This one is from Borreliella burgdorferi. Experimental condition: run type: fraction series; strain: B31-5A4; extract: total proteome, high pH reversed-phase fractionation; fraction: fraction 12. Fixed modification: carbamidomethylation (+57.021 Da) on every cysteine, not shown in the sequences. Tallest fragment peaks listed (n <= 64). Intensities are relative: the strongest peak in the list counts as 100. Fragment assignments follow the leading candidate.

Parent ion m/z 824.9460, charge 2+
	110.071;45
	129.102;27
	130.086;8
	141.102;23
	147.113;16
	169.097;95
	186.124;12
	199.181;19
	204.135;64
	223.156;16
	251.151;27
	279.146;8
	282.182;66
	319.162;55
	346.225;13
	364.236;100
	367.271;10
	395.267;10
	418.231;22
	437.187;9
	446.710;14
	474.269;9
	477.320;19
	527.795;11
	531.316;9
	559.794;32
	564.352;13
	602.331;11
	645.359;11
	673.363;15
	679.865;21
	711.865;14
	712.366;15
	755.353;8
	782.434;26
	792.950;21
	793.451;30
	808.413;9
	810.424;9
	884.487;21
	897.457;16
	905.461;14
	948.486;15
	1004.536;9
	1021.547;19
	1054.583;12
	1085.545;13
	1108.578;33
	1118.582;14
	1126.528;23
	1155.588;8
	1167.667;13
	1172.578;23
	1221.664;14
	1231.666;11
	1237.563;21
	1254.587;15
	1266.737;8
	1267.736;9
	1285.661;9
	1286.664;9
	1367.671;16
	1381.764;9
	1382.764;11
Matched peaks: 147.113 = y(1) +K | 204.135 = y(2) +G | 319.162 = y(3) +D | 418.231 = y(4) +V | 531.316 = y(5) +L | 645.359 = y(6) +N | 948.486 = y(9) +GM[Oxidation]V | 1085.545 = y(10) +H | 1172.578 = y(11) +S | 1285.661 = y(12) +L | 711.865 = y(13)++ +H | 364.236 = b(3) +LIH | 477.320 = b(4) +L | 564.352 = b(5) +S | 905.461 = b(8) +HGM[Oxidation] | 1004.536 = b(9) +V | 1118.582 = b(10) +N | 559.794 = b(10)++ | 1231.666 = b(11) +L | 129.102 = y(1)-H2O | 130.086 = y(1)-NH3 | 186.124 = y(2)-H2O | 884.487 = y(9)-CH4SO | 1021.547 = y(10)-CH4SO | 1108.578 = y(11)-CH4SO | 1221.664 = y(12)-CH4SO | 679.865 = y(13)-CH4SO++ | 346.225 = b(3)-H2O | 1054.583 = b(10)-CH4SO | 1167.667 = b(11)-CH4SO | 1266.737 = b(12)-CH4SO | 1381.764 = b(13)-CH4SO | 199.181 = a(2) | 792.950 = precursor-CH4SO++ | 223.156 = internal-IH-CO | 251.151 = internal-IH | 110.071 = Imm-H | 712.366 = y(13)++ isotope | 793.451 = precursor-CH4SO++ isotope | 1267.736 = b(12)-CH4SO isotope | 1286.664 = y(12) isotope | 1382.764 = b(13)-CH4SO isotope
Top candidate: LIHLSHGM[Oxidation]VNLVDGK, very strong
Elemental formula: C72H121N21O21S
Mass error: +0.5 ppm
Neutral mass: 1647.877 Da
Stretches of unproven order: G7-M8